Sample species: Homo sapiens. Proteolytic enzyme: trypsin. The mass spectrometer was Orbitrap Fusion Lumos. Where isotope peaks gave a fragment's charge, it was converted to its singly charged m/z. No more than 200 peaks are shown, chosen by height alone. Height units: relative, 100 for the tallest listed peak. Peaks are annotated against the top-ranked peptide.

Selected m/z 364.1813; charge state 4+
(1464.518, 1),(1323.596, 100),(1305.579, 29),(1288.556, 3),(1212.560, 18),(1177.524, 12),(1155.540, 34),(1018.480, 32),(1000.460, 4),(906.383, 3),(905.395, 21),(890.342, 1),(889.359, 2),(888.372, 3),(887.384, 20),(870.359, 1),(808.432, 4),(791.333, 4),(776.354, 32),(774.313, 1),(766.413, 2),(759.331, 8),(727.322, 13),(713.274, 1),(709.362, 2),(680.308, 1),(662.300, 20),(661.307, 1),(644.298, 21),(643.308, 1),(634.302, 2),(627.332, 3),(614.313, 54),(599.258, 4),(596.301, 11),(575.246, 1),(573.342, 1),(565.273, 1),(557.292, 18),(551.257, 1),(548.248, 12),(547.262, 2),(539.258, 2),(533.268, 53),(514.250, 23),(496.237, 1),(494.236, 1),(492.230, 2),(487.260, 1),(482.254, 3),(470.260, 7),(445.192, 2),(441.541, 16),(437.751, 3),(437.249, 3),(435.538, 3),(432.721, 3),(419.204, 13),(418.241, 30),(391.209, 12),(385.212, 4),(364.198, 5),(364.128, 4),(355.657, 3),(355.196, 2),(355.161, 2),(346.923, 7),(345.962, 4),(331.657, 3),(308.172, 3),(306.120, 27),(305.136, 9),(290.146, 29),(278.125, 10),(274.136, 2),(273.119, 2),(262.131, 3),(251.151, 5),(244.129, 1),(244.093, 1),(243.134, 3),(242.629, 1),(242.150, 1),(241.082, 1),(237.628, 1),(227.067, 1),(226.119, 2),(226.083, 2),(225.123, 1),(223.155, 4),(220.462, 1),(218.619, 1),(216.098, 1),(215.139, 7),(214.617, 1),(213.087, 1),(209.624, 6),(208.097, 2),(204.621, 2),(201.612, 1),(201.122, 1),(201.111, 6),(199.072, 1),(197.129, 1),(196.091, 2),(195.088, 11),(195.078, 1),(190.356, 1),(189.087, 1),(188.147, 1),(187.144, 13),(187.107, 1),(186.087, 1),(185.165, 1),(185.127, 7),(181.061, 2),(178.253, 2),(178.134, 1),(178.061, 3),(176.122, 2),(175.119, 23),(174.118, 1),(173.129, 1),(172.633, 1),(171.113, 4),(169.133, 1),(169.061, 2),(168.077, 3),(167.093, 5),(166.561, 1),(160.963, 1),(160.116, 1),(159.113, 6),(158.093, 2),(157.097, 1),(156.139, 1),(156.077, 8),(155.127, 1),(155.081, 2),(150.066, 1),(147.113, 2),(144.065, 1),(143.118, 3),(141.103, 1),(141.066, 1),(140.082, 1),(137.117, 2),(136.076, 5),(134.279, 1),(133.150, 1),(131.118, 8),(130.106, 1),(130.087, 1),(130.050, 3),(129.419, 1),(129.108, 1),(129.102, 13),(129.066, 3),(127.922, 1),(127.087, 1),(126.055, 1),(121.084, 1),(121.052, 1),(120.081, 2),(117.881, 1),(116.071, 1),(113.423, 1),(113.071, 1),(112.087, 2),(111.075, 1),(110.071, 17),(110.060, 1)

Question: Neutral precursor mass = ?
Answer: 1452.696 Da, obtained as 4 × (m/z − 1.00728).

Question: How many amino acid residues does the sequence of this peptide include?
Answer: It has 12 residues.

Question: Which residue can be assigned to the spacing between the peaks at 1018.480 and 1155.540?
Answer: The observed gap, 137.060, agrees with the residue mass of histidine (H), 137.059.

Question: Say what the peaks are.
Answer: 175.119 -> y1 | 290.146 -> y2 | 418.241 -> y3 | 209.624 -> y3++ | 533.268 -> y4 | 331.657 -> y5++ | 776.354 -> y6 | 905.395 -> y7 | 1018.480 -> y8 | 1155.540 -> y9 | 1212.560 -> y10 | 242.150 -> b2 | 218.619 -> b4++ | 158.093 -> y1-NH3 | 273.119 -> y2-NH3 | 201.111 -> y3-NH3++ | 644.298 -> y5-H2O | 759.331 -> y6-NH3 | 887.384 -> y7-H2O | 888.372 -> y7-NH3 | 1323.596 -> y11-NH3 | 225.123 -> b2-NH3 | 419.204 -> b4-NH3 | 167.093 -> internal GH-CO | 186.087 -> internal QG | 195.088 -> internal GH | 215.139 -> internal LE-CO | 216.098 -> internal EN-CO | 223.155 -> internal HL-CO | 226.083 -> internal EN-H2O | 243.134 -> internal LE | 244.093 -> internal EN | 244.129 -> internal DK | 251.151 -> internal HL | 308.172 -> internal GHL | 494.236 -> internal HLEN | 110.071 -> imm H | 112.087 -> imm R-NH3 | 111.075 -> imm H M+1 | 176.122 -> y1 M+1 | 196.091 -> internal GH M+1 | 201.612 -> y3-NH3++ M+1

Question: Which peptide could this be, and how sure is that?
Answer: LQGHLENEDKDR
Conf.: confident
Next best: none found

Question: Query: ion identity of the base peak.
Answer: For m/z 1323.596, the assignment is y11-NH3: the last 11 residues (QGHLENEDKDR), charge 1+ after loss of ammonia.

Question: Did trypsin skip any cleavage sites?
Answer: missed=1; after K10.